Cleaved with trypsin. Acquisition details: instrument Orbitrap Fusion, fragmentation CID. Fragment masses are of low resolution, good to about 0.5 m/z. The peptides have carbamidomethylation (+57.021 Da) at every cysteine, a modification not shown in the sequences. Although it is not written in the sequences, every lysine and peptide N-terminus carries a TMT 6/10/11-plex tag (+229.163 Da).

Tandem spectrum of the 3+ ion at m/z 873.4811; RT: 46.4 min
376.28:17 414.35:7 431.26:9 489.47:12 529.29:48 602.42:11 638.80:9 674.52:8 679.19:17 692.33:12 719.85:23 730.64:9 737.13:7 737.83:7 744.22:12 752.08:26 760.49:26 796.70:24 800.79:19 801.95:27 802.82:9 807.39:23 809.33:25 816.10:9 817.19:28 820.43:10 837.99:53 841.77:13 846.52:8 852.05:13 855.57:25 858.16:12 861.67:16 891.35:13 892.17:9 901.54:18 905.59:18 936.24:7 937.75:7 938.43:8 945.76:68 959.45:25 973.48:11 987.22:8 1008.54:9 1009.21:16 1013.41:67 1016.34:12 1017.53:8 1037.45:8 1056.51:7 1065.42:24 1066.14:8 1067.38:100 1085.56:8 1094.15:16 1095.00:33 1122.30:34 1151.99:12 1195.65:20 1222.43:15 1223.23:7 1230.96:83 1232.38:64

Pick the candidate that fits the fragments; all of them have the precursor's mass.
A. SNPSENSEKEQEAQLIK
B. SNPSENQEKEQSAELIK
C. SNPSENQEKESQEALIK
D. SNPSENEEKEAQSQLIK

The answer is SNPSENEEKEAQSQLIK, option D. b and y ion matches: 16 for A, 17 for B, 18 for C and 22 for D.

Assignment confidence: confident
Assigned peaks: 376.28 (y1), 414.35 (b2-NH3), 431.26 (b2), 489.47 (y2), 602.42 (y3), 730.64 (y4), 737.83 (b9++), 744.22 (b5), 752.08 (y9++), 801.95 (b10++), 901.54 (b12++), 936.24 (b13-H2O++), 938.43 (y12++), 945.76 (y6), 987.22 (b7), 1009.21 (b14++), 1056.51 (b15-H2O++), 1065.42 (b15++), 1085.56 (y15-H2O++), 1095.00 (y15++), 1122.30 (b16++), 1151.99 (y16++)